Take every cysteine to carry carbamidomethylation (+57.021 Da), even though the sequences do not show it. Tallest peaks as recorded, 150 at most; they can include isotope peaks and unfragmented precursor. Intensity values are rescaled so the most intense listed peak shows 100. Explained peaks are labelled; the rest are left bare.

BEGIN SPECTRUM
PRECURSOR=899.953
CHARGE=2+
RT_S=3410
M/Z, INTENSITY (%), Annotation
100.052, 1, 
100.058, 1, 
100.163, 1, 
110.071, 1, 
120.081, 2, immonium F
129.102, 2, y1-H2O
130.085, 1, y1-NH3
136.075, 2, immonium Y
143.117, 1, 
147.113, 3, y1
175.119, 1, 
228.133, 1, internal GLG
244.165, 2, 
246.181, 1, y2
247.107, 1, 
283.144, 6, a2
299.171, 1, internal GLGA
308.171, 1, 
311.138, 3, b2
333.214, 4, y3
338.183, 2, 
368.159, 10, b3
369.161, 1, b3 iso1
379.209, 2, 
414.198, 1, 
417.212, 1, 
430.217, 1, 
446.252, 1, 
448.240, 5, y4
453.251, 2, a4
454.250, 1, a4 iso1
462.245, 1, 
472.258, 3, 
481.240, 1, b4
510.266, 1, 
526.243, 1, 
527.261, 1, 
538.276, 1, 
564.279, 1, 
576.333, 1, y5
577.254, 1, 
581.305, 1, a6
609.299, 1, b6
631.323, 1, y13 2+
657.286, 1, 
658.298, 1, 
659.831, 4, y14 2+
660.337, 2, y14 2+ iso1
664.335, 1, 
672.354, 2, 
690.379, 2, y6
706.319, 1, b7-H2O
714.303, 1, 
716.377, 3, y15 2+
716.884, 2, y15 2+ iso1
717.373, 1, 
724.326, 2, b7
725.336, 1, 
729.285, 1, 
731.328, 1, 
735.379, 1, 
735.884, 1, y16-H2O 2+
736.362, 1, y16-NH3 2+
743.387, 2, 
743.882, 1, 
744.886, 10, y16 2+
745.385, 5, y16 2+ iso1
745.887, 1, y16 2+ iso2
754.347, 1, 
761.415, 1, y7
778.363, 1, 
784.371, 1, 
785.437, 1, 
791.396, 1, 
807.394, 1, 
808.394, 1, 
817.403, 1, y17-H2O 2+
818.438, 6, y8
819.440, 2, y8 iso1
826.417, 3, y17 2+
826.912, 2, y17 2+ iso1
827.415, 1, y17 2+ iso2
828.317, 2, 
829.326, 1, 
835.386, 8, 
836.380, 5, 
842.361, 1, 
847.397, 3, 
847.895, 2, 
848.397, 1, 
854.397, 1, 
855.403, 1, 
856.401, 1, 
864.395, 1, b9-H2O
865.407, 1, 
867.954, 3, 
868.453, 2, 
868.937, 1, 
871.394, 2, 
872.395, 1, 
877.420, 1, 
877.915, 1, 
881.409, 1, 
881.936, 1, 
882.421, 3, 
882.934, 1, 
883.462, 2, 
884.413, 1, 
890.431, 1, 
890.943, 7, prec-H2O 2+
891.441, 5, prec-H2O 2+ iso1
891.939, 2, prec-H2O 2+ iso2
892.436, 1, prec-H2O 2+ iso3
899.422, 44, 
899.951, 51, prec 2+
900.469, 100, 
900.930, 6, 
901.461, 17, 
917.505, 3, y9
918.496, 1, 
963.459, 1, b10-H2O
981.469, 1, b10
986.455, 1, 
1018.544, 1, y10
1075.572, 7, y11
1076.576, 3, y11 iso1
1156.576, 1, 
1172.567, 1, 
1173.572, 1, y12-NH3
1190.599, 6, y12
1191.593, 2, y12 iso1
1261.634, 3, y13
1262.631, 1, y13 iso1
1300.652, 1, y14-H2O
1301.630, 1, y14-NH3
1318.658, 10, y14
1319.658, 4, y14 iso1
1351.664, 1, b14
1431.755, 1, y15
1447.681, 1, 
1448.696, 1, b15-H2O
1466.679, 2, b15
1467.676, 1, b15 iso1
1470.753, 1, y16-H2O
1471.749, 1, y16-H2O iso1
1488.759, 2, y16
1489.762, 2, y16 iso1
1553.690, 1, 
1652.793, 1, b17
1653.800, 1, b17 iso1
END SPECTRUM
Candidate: FYGLGADGTVGANKN(deam)SVK, 99%
Modifications: deamidation on N15
Theoretical neutral mass: 1797.8897 Da
Intensity explained: 46%
Cleavages seen: 17 of 17
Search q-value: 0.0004
Precursor neutral mass: 1797.891 Da
Order taken from the database: none

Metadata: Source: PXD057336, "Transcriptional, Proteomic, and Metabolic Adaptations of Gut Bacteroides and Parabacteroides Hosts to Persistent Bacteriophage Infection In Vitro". The sample was digested using trypsin. MS2 spectra: HCD, acquired on Orbitrap Exploris 480.